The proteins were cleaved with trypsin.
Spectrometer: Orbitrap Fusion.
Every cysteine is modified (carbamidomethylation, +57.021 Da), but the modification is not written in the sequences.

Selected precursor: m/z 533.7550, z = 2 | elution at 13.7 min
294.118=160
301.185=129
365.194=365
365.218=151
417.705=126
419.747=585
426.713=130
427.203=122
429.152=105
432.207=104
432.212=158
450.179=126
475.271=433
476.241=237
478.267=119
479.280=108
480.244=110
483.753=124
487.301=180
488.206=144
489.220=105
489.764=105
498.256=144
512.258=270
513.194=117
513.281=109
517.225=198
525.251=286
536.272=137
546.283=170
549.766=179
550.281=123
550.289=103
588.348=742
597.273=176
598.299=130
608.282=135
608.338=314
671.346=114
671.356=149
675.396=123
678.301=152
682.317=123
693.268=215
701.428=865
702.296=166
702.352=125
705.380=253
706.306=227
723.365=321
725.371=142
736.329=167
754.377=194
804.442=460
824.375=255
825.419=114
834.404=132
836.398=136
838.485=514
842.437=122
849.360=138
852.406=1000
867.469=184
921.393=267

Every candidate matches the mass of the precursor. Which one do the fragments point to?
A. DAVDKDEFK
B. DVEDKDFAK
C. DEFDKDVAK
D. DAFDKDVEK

B, peptide DVEDKDFAK.

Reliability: high
Peak labels: 365.218: y3; 480.244: y4; 608.338: y5; 723.365: y6; 852.406: y7; 426.713: y7^2; 476.241: y8^2; 702.296: b6; 849.360: b7; 834.404: y7-H2O; 417.705: y7-H2O^2